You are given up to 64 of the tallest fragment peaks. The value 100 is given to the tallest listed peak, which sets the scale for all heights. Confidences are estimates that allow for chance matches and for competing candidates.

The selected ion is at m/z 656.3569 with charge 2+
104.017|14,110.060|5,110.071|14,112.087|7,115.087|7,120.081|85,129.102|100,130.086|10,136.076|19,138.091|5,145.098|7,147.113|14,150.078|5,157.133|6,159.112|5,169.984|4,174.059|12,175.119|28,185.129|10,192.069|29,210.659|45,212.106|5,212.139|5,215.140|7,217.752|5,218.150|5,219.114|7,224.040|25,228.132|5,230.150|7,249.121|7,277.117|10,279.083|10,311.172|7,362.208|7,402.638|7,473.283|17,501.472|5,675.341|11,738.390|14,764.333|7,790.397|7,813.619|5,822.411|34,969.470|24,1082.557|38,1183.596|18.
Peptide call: KTLFFSDVQAR - firm
Modifications: none; Precursor mass error: +0.7 ppm; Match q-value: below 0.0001; From protein: Aryl-phospho-beta-D-glucosidase BglH (bglH, P40740); Taxon: Bacillus subtilis; Precursor neutral mass: 1310.699 Da
Peak annotations: 175.119 is y1 +R, 473.283 is y4 +VQA, 675.341 is y6 +SD, 822.411 is y7 +F, 969.470 is y8 +F, 1082.557 is y9 +L, 1183.596 is y10 +T, 230.150 is b2 +KT, 212.139 is b2-H2O, 362.208 is int. TLF, 112.087 is immonium R-NH3, 120.081 is immonium F

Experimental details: The biological material was derived from Bacillus subtilis subsp. subtilis str. 168. Recorded for this sample: strain: 168. The peptides result from digestion with trypsin. Acquired on Q Exactive.